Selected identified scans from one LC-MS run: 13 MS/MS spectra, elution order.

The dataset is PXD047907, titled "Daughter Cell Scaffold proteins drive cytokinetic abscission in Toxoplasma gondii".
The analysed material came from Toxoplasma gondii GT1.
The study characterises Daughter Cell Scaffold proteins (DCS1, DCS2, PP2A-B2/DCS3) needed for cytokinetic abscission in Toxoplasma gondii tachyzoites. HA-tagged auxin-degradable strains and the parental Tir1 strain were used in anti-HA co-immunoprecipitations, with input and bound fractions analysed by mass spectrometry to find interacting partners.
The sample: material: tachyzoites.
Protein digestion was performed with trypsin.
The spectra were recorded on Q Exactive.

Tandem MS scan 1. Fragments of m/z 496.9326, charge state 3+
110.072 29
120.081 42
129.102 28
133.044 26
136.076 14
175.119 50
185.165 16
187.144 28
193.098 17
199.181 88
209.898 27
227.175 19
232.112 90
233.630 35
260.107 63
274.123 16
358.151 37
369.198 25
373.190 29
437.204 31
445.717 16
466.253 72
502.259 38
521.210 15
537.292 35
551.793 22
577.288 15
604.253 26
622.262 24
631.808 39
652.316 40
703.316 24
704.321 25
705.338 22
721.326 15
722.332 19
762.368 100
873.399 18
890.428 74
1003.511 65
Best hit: LLC[Carbamidomethyl]VIQGQNC[Carbamidomethyl]KR - near certain, 99%
PTMs: carbamidomethylation on C3 and carbamidomethylation on C10
Mass error: +3.9 ppm
Explained intensity: 58%
Precursor neutral mass: 1487.776 Da
Residues the ladder does not order: G7-Q8, N9-K11
Fragment ions: y1 = 175.119; y4 = 577.288; y6 = 762.368; y7 = 890.428; y7(2+) = 445.717; y8 = 1003.511; y8(2+) = 502.259; y9(2+) = 551.793; y10(2+) = 631.808; b2 = 227.175; y7-17 = 873.399; y7-17(2+) = 437.204; b3-18 = 369.198; a2 = 199.181; internal-C[Carbamidomethyl]V-28 = 232.112; internal-C[Carbamidomethyl]V = 260.107; internal-LC[Carbamidomethyl] = 274.123; internal-LC[Carbamidomethyl]V = 373.190; C(cam) immonium = 133.044

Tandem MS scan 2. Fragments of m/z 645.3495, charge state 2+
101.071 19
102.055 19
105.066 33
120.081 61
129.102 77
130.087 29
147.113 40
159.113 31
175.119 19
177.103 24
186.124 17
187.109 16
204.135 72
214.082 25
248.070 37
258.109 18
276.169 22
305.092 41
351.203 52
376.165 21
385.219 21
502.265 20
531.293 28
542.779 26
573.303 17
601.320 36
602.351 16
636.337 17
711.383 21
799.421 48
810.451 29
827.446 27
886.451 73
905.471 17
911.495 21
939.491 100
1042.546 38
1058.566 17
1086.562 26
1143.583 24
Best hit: IDRPAGTVEFGK - near certain, 99%
PTMs: none
Mass error: +5.3 ppm
Explained intensity: 54%
Precursor neutral mass: 1288.684 Da
Residues the ladder does not order: I1-D2, P4-T7
Fragment ions: y1 = 147.113; y2 = 204.135; y3 = 351.203; y9 = 905.471; y10(2+) = 531.293; b3 = 385.219; b7 = 711.383; b8 = 810.451; b9 = 939.491; b10 = 1086.562; b11 = 1143.583; y1-18 = 129.102; y1-17 = 130.087; y2-18 = 186.124; y2-17 = 187.109; a9 = 911.495; a10 = 1058.566; precursor-18(2+) = 636.337; E immonium = 102.055; F immonium = 120.081

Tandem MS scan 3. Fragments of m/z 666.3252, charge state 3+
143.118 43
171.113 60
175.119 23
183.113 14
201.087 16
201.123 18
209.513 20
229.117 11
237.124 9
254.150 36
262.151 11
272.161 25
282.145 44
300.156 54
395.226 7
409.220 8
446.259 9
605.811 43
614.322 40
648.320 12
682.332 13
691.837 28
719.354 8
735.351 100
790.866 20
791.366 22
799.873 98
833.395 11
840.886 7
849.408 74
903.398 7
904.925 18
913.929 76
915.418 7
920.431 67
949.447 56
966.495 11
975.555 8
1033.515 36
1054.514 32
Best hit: VAEVESGDRPFQC[Carbamidomethyl]IYAR - near certain, 99%
PTMs: carbamidomethylation on C13
Mass error: +3.3 ppm
Explained intensity: 74%
Precursor neutral mass: 1995.954 Da
Residues the ladder does not order: G7-D8, P10-Q12, C13-I14, Y15-A16
Fragment ions: y1 = 175.119; y3 = 409.220; y5 = 682.332; y8 = 1054.514; y9(2+) = 605.811; y11(2+) = 691.837; y12(2+) = 735.351; y13(2+) = 799.873; y14(2+) = 849.408; y15(2+) = 913.929; y16(2+) = 949.447; b2 = 171.113; b3 = 300.156; y13-18(2+) = 790.866; y13-17(2+) = 791.366; y14-17(2+) = 840.886; y15-18(2+) = 904.925; b3-18 = 282.145; a2 = 143.118; a3 = 272.161; internal-AE = 201.087; internal-EV-28 = 201.123; internal-EV = 229.117

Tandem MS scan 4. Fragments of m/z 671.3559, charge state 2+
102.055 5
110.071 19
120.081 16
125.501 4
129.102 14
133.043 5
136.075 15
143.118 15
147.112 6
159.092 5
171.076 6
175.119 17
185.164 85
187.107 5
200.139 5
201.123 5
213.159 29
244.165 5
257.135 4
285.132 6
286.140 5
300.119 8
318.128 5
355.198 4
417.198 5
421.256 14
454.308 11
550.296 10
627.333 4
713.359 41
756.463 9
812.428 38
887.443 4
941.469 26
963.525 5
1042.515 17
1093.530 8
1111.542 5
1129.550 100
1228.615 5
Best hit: LVSTEVYEFVR - near certain, 99%
PTMs: none
Mass error: -0.3 ppm
Explained intensity: 75%
Precursor neutral mass: 1340.697 Da
Residues the ladder does not order: F9-V10
Fragment ions: y1 = 175.119; y3 = 421.256; y4 = 550.296; y5 = 713.359; y6 = 812.428; y7 = 941.469; y8 = 1042.515; y9 = 1129.550; y10 = 1228.615; b2 = 213.159; y9-18 = 1111.542; a2 = 185.164; internal-VS = 187.107; internal-STE-18 = 300.119; internal-STE = 318.128; internal-VSTE = 417.198; E immonium = 102.055; F immonium = 120.081; Y immonium = 136.075

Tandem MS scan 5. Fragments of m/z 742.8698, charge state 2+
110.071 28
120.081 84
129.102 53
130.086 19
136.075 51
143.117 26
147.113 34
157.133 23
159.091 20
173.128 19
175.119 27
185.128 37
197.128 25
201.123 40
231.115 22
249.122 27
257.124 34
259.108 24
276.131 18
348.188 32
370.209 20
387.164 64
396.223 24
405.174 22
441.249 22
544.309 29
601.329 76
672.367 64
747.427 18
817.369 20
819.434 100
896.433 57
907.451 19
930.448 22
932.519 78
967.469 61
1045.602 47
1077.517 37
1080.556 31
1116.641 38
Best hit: EFQLAGETLDAYK - very likely, 90%
PTMs: none
Mass error: +3.8 ppm
Explained intensity: 37%
Precursor neutral mass: 1483.725 Da
Residues the ladder does not order: E1-Q3, G6-Y12
Fragment ions: y1 = 147.113; y8 = 896.433; y9 = 967.469; y10 = 1080.556; b3 = 405.174; y1-18 = 129.102; y1-17 = 130.086; b2-18 = 259.108; b3-18 = 387.164; a2 = 249.122; internal-QLAG = 370.209; F immonium = 120.081; Y immonium = 136.075

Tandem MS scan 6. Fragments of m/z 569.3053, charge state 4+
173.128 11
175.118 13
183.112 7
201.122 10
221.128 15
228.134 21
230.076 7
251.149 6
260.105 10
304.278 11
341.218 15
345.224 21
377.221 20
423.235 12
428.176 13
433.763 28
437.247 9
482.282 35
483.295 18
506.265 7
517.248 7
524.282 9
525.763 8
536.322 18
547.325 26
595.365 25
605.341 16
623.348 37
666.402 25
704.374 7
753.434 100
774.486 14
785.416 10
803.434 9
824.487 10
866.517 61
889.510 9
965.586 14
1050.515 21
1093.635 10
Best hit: VSVHLSPTNDMGAVLSALHGLR - near certain, 99%
PTMs: none
Mass error: -1.3 ppm
Explained intensity: 87%
Precursor neutral mass: 2273.192 Da
Residues the ladder does not order: V1-H4, P7-D10, G12-A13, G20-L21
Fragment ions: y1 = 175.118; y3 = 345.224; y4 = 482.282; y5 = 595.365; y6 = 666.402; y7 = 753.434; y7(2+) = 377.221; y8 = 866.517; y8(2+) = 433.763; y9 = 965.586; y9(2+) = 483.295; y11 = 1093.635; y11(2+) = 547.325; b4 = 423.235; b5 = 536.322; b6 = 623.348; b10 = 1050.515; b10(2+) = 525.763; b6-18 = 605.341; b8-18 = 803.434; b10-17(2+) = 517.248; internal-LS-28 = 173.128; internal-LS-18 = 183.112; internal-LS = 201.122; internal-GAV = 228.134; internal-ND = 230.076; internal-HL = 251.149; internal-MGA = 260.105; internal-GAVL = 341.218; internal-PTND = 428.176; internal-SVHL = 437.247

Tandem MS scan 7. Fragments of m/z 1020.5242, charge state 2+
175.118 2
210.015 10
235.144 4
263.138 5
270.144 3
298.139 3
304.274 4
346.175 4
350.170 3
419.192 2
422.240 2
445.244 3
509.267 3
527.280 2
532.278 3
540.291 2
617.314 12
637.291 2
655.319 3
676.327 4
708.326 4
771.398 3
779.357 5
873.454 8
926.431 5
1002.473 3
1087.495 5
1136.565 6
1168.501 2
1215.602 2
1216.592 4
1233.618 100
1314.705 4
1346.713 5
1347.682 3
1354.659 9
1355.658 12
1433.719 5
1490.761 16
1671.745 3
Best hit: YVSSLGSLPPLFAASSSGGSR - near certain, 99%
PTMs: none
Mass error: +0.7 ppm
Explained intensity: 63%
Precursor neutral mass: 2039.034 Da
Residues the ladder does not order: Y1-V2, S4-G6, P10-L11, S15-S20
Fragment ions: y1 = 175.118; y7 = 637.291; y8 = 708.326; y9 = 779.357; y10 = 926.431; y12 = 1136.565; y13 = 1233.618; y13(2+) = 617.314; y14 = 1346.713; y15 = 1433.719; b2 = 263.138; b3 = 350.170; y13-18 = 1215.602; y13-17 = 1216.592; b4-18 = 419.192; b5-18 = 532.278; b7-18 = 676.327; b13-18 = 1314.705; a2 = 235.144

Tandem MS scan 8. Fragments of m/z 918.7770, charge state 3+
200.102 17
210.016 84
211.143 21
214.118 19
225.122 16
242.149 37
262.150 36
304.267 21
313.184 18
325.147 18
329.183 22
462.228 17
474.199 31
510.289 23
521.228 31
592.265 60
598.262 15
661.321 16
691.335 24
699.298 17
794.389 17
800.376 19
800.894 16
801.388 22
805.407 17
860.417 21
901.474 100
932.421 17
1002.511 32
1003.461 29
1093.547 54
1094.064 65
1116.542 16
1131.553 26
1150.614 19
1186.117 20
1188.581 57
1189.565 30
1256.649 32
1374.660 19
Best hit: WDTPLQAGGQTPGAWGETPLVAGSDSR - very likely, 90%
PTMs: none
Mass error: +1.7 ppm
Explained intensity: 40%
Precursor neutral mass: 2753.309 Da
Residues the ladder does not order: W1-A14, P19-L20, G23-D25, S26-R27
Fragment ions: y2 = 262.150; y5 = 521.228; y6 = 592.265; y7 = 691.335; y9 = 901.474; y10 = 1002.511; y11 = 1131.553; y12 = 1188.581; y13 = 1374.660; b7-18 = 794.389; internal-LQA = 313.184; internal-WGET = 474.199; internal-PGAWGE = 598.262

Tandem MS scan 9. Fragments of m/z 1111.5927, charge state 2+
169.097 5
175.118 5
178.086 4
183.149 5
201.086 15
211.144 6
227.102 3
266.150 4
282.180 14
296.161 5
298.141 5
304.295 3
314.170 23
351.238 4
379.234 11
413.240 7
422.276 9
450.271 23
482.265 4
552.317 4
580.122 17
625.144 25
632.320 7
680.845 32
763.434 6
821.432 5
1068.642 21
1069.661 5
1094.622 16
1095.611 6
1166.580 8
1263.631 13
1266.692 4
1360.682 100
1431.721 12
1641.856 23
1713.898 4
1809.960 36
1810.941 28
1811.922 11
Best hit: EALVPAPLAPPPSALSAFSSSGR - very likely, 90%
PTMs: none
Mass error: -1.5 ppm
Explained intensity: 67%
Precursor neutral mass: 2221.171 Da
Residues the ladder does not order: E1-A2, P5-A6, P7-L8, P12-G22
Fragment ions: y1 = 175.118; y12 = 1166.580; y13 = 1263.631; y13(2+) = 632.320; y14 = 1360.682; y14(2+) = 680.845; y15 = 1431.721; y17 = 1641.856; y17(2+) = 821.432; y19 = 1809.960; b2 = 201.086; b3 = 314.170; b4 = 413.240; b3-18 = 296.161; internal-PA = 169.097; internal-PL-28 = 183.149; internal-PL = 211.144; internal-PAP = 266.150; internal-APL = 282.180; internal-PAPL = 379.234; internal-PAPLA = 450.271

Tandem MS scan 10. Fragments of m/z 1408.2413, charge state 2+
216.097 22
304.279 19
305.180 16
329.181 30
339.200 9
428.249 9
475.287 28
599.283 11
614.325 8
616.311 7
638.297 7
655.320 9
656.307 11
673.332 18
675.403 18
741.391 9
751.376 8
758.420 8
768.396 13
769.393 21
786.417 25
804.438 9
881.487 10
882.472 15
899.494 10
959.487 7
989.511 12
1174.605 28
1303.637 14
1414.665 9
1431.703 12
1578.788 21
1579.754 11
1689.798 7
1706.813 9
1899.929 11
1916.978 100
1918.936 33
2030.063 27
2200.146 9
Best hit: TNLVGMGILPLQFQEGQNAESLGLTGK - near certain, 99%
PTMs: none
Mass error: +3.4 ppm
Explained intensity: 86%
Precursor neutral mass: 2814.468 Da
Residues the ladder does not order: T1-N2, G5-M6, P10-L11, G16-Q17, N18-A19, S21-L22, G23-L24, T25-K27
Fragment ions: y3 = 305.180; y5 = 475.287; y7 = 675.403; y8 = 804.438; y10 = 989.511; y12 = 1174.605; y13 = 1303.637; y14 = 1431.703; y15 = 1578.788; y16 = 1706.813; y18 = 1916.978; y19 = 2030.063; y21 = 2200.146; b2 = 216.097; b3 = 329.181; b4 = 428.249; b6 = 616.311; b7 = 673.332; b8 = 786.417; b9 = 899.494; y14-17 = 1414.665; y16-17 = 1689.798; y18-17 = 1899.929; b6-17 = 599.283; b7-18 = 655.320; b7-17 = 656.307; b8-18 = 768.396; b8-17 = 769.393; b9-18 = 881.487; b9-17 = 882.472; a8 = 758.420; internal-PLQ = 339.200; internal-PLQFQ = 614.325

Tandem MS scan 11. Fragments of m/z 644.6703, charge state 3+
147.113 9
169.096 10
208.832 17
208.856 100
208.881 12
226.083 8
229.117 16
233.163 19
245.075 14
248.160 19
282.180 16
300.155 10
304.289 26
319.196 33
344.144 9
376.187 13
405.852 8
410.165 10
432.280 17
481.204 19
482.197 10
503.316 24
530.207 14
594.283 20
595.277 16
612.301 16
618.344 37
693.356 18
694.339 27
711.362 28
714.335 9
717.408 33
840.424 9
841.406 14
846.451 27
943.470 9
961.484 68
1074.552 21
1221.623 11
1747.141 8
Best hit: ENSPAIVFIDEVDAIATK - near certain, 99%
PTMs: none
Mass error: +0.2 ppm
Explained intensity: 72%
Precursor neutral mass: 1930.989 Da
Residues the ladder does not order: E1-I6
Fragment ions: y1 = 147.113; y2 = 248.160; y3 = 319.196; y4 = 432.280; y5 = 503.316; y6 = 618.344; y7 = 717.408; y8 = 846.451; y9 = 961.484; y10 = 1074.552; y11 = 1221.623; b6 = 612.301; b7 = 711.362; y9-18 = 943.470; b2-18 = 226.083; b4-18 = 410.165; b5-18 = 481.204; b6-18 = 594.283; b6-17 = 595.277; b7-18 = 693.356; b7-17 = 694.339; b8-18 = 840.424; b8-17 = 841.406; internal-PA = 169.096; internal-ID = 229.117; internal-DE = 245.075; internal-PAI = 282.180; internal-DAI = 300.155; internal-DEV = 344.144; internal-FID = 376.187

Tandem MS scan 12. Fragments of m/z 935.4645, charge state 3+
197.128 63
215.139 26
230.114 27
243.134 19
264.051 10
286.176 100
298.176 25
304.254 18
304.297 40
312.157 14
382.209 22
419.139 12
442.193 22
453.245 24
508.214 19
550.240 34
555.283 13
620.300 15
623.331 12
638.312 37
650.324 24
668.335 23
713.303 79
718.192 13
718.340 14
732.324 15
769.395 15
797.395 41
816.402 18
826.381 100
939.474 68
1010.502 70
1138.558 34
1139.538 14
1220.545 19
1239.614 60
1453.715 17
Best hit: LETLC[Carbamidomethyl]DLYETLTITQAIIYC[Carbamidomethyl]NTR - very likely, 90%
PTMs: carbamidomethylation on C5 and carbamidomethylation on C20
Mass error: -2.0 ppm
Explained intensity: 49%
Precursor neutral mass: 2803.372 Da
Residues the ladder does not order: L1-E2, T3-D6, L7-I13, C20-R23
Fragment ions: y4 = 550.240; y5 = 713.303; y6 = 826.381; y7 = 939.474; y8 = 1010.502; y9 = 1138.558; y10 = 1239.614; b2 = 243.134; b6 = 732.324; y11-17(2+) = 668.335; b10-18 = 1220.545; a2 = 215.139; internal-TQ = 230.114

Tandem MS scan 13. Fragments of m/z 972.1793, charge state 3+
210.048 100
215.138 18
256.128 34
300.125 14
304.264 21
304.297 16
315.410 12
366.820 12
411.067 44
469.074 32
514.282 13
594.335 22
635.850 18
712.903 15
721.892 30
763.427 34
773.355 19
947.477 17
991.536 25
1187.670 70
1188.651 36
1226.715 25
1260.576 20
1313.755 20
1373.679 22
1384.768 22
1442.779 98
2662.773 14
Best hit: TLADLSPWFDNLVPGTPVEVGDILFAK - very likely, 90%
PTMs: none
Mass error: -0.1 ppm
Explained intensity: 51%
Precursor neutral mass: 2913.516 Da
Residues the ladder does not order: T1-L2, A3-L5, S6-N11, P14-T16, P17-V18, E19-V20, G21-K27
Fragment ions: y7 = 763.427; y9 = 991.536; y11 = 1187.670; y11(2+) = 594.335; y14 = 1442.779; y14(2+) = 721.892; b2 = 215.138; b5 = 514.282; b11 = 1260.576; b12 = 1373.679; y12-18(2+) = 635.850; internal-PGT = 256.128; internal-PWFDNL = 773.355